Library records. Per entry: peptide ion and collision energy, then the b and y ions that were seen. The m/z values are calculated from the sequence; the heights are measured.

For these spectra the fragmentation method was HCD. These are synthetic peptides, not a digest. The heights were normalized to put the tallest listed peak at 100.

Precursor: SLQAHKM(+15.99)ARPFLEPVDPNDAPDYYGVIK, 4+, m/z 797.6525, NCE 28
147.113 ... 6 <y1>
201.123 ... 4 <b2>
260.197 ... 6 <y2>
329.182 ... 4 <b3>
416.287 ... 8 <y4>
477.750 ... 39 <y8++>
509.270 ... 6 <b13+++>
537.278 ... 4 <b5>
579.350 ... 5 <y5>
665.373 ... 5 <b6>
676.330 ... 13 <y12++>
683.351 ... 4 <b18+++>
698.880 ... 5 <b12++>
721.693 ... 9 <b19+++>
742.413 ... 13 <y6>
763.401 ... 55 <b13++>
811.927 ... 9 <b14++>
812.408 ... 9 <b7>
841.746 ... 11 <y22+++>
857.440 ... 11 <y7>
861.461 ... 28 <b15++>
918.975 ... 100 <b16++>
954.493 ... 76 <y8>
1025.530 ... 17 <y9>
1082.036 ... 6 <b19++>
1117.555 ... 10 <b20++>
1140.557 ... 15 <y10>
1254.600 ... 8 <y11>
1351.653 ... 5 <y12>

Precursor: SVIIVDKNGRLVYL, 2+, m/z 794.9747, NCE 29
187.108 ... 40 <b2>
295.165 ... 16 <y2>
300.192 ... 100 <b3>
413.276 ... 45 <b4>
481.793 ... 4 <y8++>
512.344 ... 8 <b5>
539.306 ... 4 <y9++>
541.819 ... 8 <b10++>
588.840 ... 14 <y10++>
598.362 ... 12 <b11++>
627.371 ... 3 <b6>
645.382 ... 34 <y11++>
647.896 ... 34 <b12++>
701.924 ... 43 <y12++>
720.440 ... 10 <y6>
729.427 ... 20 <b13++>
751.459 ... 4 <y13++>
834.483 ... 31 <y7>
869.509 ... 3 <b8>
962.578 ... 34 <y8>
1077.605 ... 63 <y9>
1082.632 ... 3 <b10>
1176.674 ... 79 <y10>
1289.758 ... 37 <y11>
1294.784 ... 8 <b12>
1402.842 ... 11 <y12>

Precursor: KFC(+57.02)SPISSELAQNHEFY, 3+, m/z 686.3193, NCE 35
182.081 ... 100 <y1>
262.120 ... 1 <b4++>
276.171 ... 4 <b2>
310.647 ... 9 <b5++>
329.150 ... 14 <y2>
367.189 ... 5 <b6++>
410.705 ... 7 <b7++>
419.180 ... 2 <y6++>
518.742 ... 3 <b9++>
523.233 ... 32 <b4>
595.251 ... 11 <y4>
620.286 ... 8 <b5>
709.294 ... 10 <y5>
733.370 ... 21 <b6>
800.383 ... 5 <b14++>
820.402 ... 9 <b7>
837.353 ... 5 <y6>
864.904 ... 11 <b15++>
907.434 ... 10 <b8>
908.390 ... 23 <y7>
938.438 ... 5 <b16++>
1021.474 ... 8 <y8>
1036.477 ... 24 <b9>
1149.561 ... 3 <b10>

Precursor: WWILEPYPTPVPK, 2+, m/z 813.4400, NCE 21
147.113 ... 1 <y1>
244.166 ... 17 <y2>
373.166 ... 45 <b2>
440.287 ... 5 <y4>
449.755 ... 1 <y8++>
486.250 ... 30 <b3>
514.277 ... 1 <y9++>
599.334 ... 13 <b4>
638.387 ... 9 <y6>
720.400 ... 4 <y12++>
728.377 ... 31 <b5>
801.451 ... 2 <y7>
898.503 ... 100 <y8>
988.493 ... 2 <b7>
1027.546 ... 31 <y9>
1140.630 ... 39 <y10>
1186.593 ... 2 <b9>
1253.714 ... 37 <y11>
1382.714 ... 10 <b11>
1439.793 ... 2 <y12>

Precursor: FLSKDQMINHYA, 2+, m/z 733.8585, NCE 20
253.118 ... 14 <y2>
261.160 ... 19 <b2>
390.177 ... 21 <y3>
504.220 ... 26 <y4>
560.266 ... 24 <y9++>
591.314 ... 17 <b5>
603.782 ... 47 <y10++>
607.803 ... 79 <b10++>
617.304 ... 23 <y5>
660.324 ... 20 <y11++>
689.335 ... 100 <b11++>
719.372 ... 19 <b6>
748.345 ... 13 <y6>
850.413 ... 11 <b7>
963.497 ... 38 <b8>
991.430 ... 22 <y8>
1077.540 ... 17 <b9>
1206.557 ... 24 <y10>

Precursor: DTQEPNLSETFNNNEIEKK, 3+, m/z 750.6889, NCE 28
147.113 ... 4 <y1>
217.082 ... 9 <b2>
275.208 ... 4 <y2>
345.140 ... 8 <b3>
404.250 ... 2 <y3>
474.183 ... 11 <b4>
517.334 ... 1 <y4>
726.852 ... 7 <y12++>
783.394 ... 4 <y13++>
840.415 ... 3 <y14++>
874.463 ... 1 <y7>
888.942 ... 100 <y15++>
953.463 ... 15 <y16++>
988.506 ... 4 <y8>
1017.492 ... 5 <y17++>
1135.574 ... 2 <y9>
1452.697 ... 2 <y12>

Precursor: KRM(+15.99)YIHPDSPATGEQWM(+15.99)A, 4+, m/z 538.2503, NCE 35
237.090 ... 20 <y2>
285.203 ... 3 <b2>
353.180 ... 6 <b8+++>
382.190 ... 10 <b9+++>
414.541 ... 5 <b10+++>
423.170 ... 12 <y3>
423.226 ... 33 <b6++>
529.266 ... 26 <b8++>
533.924 ... 5 <b14+++>
572.782 ... 100 <b9++>
595.302 ... 3 <b4>
621.308 ... 11 <b10++>
656.827 ... 53 <b11++>
707.351 ... 7 <b12++>
708.386 ... 9 <b5>
735.862 ... 10 <b13++>
800.383 ... 13 <b14++>
845.445 ... 27 <b6>
864.412 ... 8 <b15++>

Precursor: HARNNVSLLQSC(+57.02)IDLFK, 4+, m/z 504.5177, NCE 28
147.113 ... 21 <y1>
294.181 ... 14 <y2>
297.149 ... 2 <b5++>
346.683 ... 4 <b6++>
390.199 ... 46 <b7++>
398.207 ... 3 <y6++>
407.265 ... 10 <y3>
407.555 ... 3 <b11+++>
446.741 ... 100 <b8++>
503.283 ... 54 <b9++>
522.292 ... 28 <y4>
567.312 ... 20 <b10++>
610.828 ... 8 <b11++>
635.376 ... 30 <y5>
662.352 ... 3 <y11++>
779.391 ... 9 <b7>
795.407 ... 17 <y6>
882.439 ... 39 <y7>
892.475 ... 11 <b8>
1005.559 ... 3 <b9>
1010.498 ... 3 <y8>

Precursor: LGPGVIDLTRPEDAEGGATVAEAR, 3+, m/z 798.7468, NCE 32
171.113 ... 2 <b2>
175.119 ... 4 <y1>
246.156 ... 10 <y2>
325.187 ... 5 <b4>
375.199 ... 1 <y3>
424.255 ... 11 <b5>
446.236 ... 4 <y4>
537.340 ... 1 <b6>
545.304 ... 4 <y5>
646.352 ... 5 <y6>
686.821 ... 2 <y14++>
717.389 ... 2 <y7>
764.871 ... 5 <y15++>
774.410 ... 4 <y8>
815.395 ... 15 <y16++>
831.432 ... 13 <y9>
871.937 ... 36 <y17++>
929.451 ... 62 <y18++>
960.474 ... 3 <y10>
985.993 ... 100 <y19++>
1022.599 ... 1 <b10>
1031.512 ... 11 <y11>
1035.527 ... 14 <y20++>
1064.037 ... 31 <y21++>
1112.564 ... 9 <y22++>
1141.075 ... 7 <y23++>
1146.539 ... 3 <y12>
1372.634 ... 6 <y14>

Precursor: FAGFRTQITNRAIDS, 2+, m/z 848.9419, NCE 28
219.113 ... 1 <b2>
221.077 ... 1 <y2>
276.134 ... 2 <b3>
423.203 ... 1 <b4>
561.299 ... 1 <y5>
579.304 ... 2 <b5>
637.844 ... 1 <y11++>
646.847 ... 7 <b11++>
675.342 ... 1 <y6>
680.352 ... 1 <b6>
682.365 ... 2 <b12++>
738.907 ... 2 <b13++>
739.889 ... 1 <y13++>
776.390 ... 2 <y7>
796.421 ... 100 <b14++>
808.410 ... 1 <b7>
889.474 ... 1 <y8>
921.494 ... 2 <b8>
1017.532 ... 1 <y9>
1022.542 ... 1 <b9>
1118.580 ... 4 <y10>
1136.585 ... 1 <b10>

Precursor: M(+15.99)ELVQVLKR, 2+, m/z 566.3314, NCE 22
175.119 ... 34 <y1>
277.085 ... 69 <b2>
303.214 ... 21 <y2>
371.750 ... 3 <y6++>
390.169 ... 72 <b3>
416.298 ... 26 <y3>
428.292 ... 35 <y7++>
489.238 ... 36 <b4>
492.814 ... 3 <y8++>
515.366 ... 28 <y4>
617.296 ... 13 <b5>
643.425 ... 94 <y5>
716.365 ... 18 <b6>
742.493 ... 100 <y6>
829.449 ... 18 <b7>
855.577 ... 67 <y7>
957.544 ... 11 <b8>
984.620 ... 9 <y8>